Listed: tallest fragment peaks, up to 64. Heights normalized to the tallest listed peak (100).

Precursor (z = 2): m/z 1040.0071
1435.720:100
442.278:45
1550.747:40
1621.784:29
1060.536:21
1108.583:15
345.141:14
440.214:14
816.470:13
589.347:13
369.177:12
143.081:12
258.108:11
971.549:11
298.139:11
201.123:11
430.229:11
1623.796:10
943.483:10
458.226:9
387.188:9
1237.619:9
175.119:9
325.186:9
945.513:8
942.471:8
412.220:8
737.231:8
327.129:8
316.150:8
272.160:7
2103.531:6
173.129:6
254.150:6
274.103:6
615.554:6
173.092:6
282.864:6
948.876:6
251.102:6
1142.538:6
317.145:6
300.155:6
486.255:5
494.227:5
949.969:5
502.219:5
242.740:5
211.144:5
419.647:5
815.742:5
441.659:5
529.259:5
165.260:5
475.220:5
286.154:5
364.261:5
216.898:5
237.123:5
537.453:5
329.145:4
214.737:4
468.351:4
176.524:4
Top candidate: AADSLADPTEYENLFPGLR, 99%
Modifications: none | Calculated monoisotopic mass: 2077.9956 Da | Protein: Coatomer subunit beta' (COPB2, A0A671Z3D3) | Taxon: Sparus aurata | Measured neutral mass: 2078.000 Da | Order not fixed by the main ion series: P8-T9, N13-L14, P16-L18
Fragment assignments: 1435.720: y12, 442.278: y4, 1550.747: y13, 1621.784: y14, 1108.583: y9, 345.141: b4, 440.214: b5-H2O, 816.470: y7, 589.347: y5, 143.081: b2, 258.108: b3, 298.139: internal DSL-H2O, 201.123: internal SL, 430.229: a5, 458.226: b5, 387.188: internal ADSL, 1237.619: y10, 175.119: y1, 945.513: y8, 327.129: b4-H2O, 316.150: internal DSL, 272.160: internal SLA, 173.129: internal SL-CO, 254.150: internal SLA-H2O, 274.103: internal ADS, 317.145: a4, 300.155: internal LAD, 529.259: b6

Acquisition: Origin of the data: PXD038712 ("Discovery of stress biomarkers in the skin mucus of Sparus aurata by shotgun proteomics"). Source organism: Sparus aurata. Recorded for this sample: material: skin mucus; treatment: hypoxia. The digesting enzyme was trypsin. The data come from Q Exactive.